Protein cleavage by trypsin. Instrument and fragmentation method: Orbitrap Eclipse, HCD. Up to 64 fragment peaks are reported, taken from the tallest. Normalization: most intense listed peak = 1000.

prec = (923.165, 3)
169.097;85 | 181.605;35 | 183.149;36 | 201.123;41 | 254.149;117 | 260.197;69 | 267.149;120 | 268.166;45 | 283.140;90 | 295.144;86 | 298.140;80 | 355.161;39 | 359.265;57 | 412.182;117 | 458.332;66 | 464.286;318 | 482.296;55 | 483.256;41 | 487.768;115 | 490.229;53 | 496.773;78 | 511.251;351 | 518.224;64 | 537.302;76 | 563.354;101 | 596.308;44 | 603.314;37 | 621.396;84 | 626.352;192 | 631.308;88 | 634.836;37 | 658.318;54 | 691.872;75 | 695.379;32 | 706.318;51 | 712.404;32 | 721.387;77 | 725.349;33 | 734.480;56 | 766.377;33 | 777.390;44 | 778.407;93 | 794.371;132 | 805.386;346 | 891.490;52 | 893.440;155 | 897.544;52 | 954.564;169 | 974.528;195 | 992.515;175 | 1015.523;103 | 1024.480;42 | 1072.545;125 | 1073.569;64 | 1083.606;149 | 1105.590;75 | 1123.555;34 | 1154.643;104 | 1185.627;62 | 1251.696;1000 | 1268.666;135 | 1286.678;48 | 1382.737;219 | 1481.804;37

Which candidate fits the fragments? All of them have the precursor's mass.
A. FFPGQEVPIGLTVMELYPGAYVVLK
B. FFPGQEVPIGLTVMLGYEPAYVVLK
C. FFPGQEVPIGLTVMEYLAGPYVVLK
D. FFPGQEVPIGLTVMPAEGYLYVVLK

Answer: D (FFPGQEVPIGLTVMPAEGYLYVVLK).

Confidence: 0.99
Assigned peaks: int(PA) at 169.097; int(TV) at 201.123; y2 at 260.197; a2 at 267.149; int(PIG) at 268.166; int(PGQ) at 283.140; b2 at 295.144; int(PAE) at 298.140; int(PAEG) at 355.161; y3 at 359.265; int(PGQE) at 412.182; y4 at 458.332; int(PIGLT) at 482.296; int(PGQEV) at 511.251; int(PAEGY) at 518.224; y5 at 621.396; y11++ at 626.352; int(PAEGYL) at 631.308; y12++ at 691.872; b6 at 706.318; y6 at 734.480; a7 at 777.390; b7 at 805.386; y7 at 897.544; y8 at 954.564; b9 at 1015.523; b10 at 1072.545; y9 at 1083.606; y10 at 1154.643; b11 at 1185.627; y11 at 1251.696; b12-H2O at 1268.666; b12 at 1286.678; y12 at 1382.737; y13 at 1481.804